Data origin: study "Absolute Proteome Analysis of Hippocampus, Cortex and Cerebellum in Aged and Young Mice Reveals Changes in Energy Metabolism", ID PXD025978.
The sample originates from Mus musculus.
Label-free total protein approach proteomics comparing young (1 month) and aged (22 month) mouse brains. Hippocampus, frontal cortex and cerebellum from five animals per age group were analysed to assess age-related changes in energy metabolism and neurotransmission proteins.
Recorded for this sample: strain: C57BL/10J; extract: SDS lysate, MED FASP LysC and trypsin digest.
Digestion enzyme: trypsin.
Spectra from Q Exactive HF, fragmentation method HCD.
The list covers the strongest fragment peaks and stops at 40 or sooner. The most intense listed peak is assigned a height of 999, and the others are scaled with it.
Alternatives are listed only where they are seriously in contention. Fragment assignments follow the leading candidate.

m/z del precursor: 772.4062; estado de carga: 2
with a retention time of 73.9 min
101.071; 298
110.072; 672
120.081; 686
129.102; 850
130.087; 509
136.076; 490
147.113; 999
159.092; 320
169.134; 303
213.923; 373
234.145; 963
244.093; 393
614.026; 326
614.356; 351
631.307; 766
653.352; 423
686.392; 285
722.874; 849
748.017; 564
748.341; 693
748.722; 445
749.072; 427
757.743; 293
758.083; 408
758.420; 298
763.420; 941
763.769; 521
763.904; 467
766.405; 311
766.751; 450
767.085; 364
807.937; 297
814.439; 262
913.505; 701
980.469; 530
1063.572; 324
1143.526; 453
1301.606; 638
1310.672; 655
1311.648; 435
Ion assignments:
120.08: Imm-F
129.10: y1-H2O
130.09: y1-NH3
147.11: y1
159.09: Imm-W
169.13: a2
234.15: y2
631.31: y6
653.35: b5
722.87: y12++
814.44: PWNRLF internal
913.51: b7
1310.67: b11
Candidates:
* VPWNRLFPNADSK, 90%
Modified residues: none | Elemental formula: C71H106N20O19 | Monoisotopic mass: 1542.7943 Da | Backbone bonds with an ion: 5 of 12 | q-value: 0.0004 | Source protein: Mitogen-activated protein kinase 1 (Mapk1, P63085) | Taxon: Mus musculus | Stretches of unproven order: P2-R5, L6-F7, P8-D11